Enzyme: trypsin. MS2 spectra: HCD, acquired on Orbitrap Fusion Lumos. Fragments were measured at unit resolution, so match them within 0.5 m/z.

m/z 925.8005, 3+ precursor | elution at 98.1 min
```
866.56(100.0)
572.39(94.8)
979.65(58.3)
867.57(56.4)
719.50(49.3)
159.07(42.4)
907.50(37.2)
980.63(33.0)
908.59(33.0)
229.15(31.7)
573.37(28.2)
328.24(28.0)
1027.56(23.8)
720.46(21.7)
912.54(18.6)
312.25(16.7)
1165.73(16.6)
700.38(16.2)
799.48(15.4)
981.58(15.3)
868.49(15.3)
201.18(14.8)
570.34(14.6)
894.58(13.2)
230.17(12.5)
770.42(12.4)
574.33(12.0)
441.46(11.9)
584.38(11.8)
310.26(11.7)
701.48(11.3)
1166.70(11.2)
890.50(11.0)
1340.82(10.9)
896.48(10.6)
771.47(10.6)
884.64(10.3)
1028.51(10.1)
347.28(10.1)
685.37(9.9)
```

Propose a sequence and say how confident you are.
EVVLEDNLDPVDTGNWLFFPGATVK
Conf.: 99%

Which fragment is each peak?
imm(W) = 159.07; a2 = 201.18; b2 = 229.15; b3-18 = 310.26; b3 = 328.24; y3 = 347.28; b4 = 441.46; b5 = 570.34; y6 = 572.39; y6 13C = 573.37; b6 = 685.37; y7 = 719.50; b7 = 799.48; y8 = 866.56; y8 13C = 867.57; b8-18 = 894.58; b8 = 912.54; y9 = 979.65; y9 13C = 980.63; b9 = 1027.56; b9 13C = 1028.51; y10 = 1165.73; y10 13C = 1166.70

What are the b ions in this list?
b2, b3, b4, b5, b6, b7, b8 and b9.

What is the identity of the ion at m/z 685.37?
That peak, m/z 685.37, is b6: the first 6 residues (EVVLED), charge 1+.